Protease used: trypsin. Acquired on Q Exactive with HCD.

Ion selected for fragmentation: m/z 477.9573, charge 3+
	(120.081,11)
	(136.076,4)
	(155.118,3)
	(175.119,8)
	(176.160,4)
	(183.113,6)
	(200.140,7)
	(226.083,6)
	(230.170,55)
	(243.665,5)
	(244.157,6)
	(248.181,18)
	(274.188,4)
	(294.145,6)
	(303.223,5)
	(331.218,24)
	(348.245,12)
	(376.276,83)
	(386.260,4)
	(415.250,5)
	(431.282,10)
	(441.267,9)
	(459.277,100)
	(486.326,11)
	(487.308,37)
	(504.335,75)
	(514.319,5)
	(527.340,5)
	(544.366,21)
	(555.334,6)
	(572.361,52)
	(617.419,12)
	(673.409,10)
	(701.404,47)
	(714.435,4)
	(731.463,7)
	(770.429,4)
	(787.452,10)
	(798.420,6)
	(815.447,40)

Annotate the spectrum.
ion	m/z
y1 +K(+229.16)	376.276
y2 +Q	504.335
y3 +I	617.419
y4 +N	731.463
b1 +(+229.16)-T	331.218
b2 +Q	459.277
b3 +L	572.361
b4 +E	701.404
b5 +N	815.447
y2-H2O	486.326
y2-NH3	487.308
y2-NH3++	244.157
y4-NH3	714.435
b2-H2O	441.267
b3-NH3	555.334
b5-NH3	798.420
a1	303.223
a2	431.282
a3	544.366
a4	673.409
a5	787.452
whole tag	230.170

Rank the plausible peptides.
(+229.16)-TQLENIQK(+229.16)
Certainty: 99%
Close rivals: none